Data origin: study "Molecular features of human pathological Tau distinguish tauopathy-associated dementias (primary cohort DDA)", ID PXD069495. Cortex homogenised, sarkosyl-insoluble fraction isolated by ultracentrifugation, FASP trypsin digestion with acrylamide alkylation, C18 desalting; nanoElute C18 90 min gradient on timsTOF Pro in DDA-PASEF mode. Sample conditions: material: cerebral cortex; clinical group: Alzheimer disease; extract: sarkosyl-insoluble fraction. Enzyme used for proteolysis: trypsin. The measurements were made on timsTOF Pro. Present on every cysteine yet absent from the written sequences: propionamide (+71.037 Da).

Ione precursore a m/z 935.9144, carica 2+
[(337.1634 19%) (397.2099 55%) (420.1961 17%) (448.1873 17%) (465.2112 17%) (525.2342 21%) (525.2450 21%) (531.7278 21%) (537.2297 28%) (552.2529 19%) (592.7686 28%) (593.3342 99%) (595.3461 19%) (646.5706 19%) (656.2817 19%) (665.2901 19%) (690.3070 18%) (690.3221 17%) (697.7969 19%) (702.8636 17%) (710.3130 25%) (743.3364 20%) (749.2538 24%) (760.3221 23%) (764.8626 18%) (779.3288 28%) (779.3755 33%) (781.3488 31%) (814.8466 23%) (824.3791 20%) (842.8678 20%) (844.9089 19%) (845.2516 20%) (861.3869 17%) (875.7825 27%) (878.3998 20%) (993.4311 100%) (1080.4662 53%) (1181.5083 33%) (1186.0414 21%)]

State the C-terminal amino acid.
K (lysine).

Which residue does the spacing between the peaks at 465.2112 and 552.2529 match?
It works out to 87.0417, which fits serine (S) (residue mass 87.0320).

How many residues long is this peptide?
A total of 19 residues.

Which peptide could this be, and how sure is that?
ELAGGDFTSPDASASSCGK
Match probability: 99%

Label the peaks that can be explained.
448.1873 y4-NH3+; 465.2112 y4+; 525.2342 b6-H2O+; 531.7278 y11-H2O++; 552.2529 y5+; 656.2817 y13-NH3++; 690.3070 b7+; 710.3130 y7+; 779.3288 y16++; 781.3488 y8+; 814.8466 y17++; 878.3998 b9+; 993.4311 y10+; 1080.4662 y11+; 1181.5083 y12+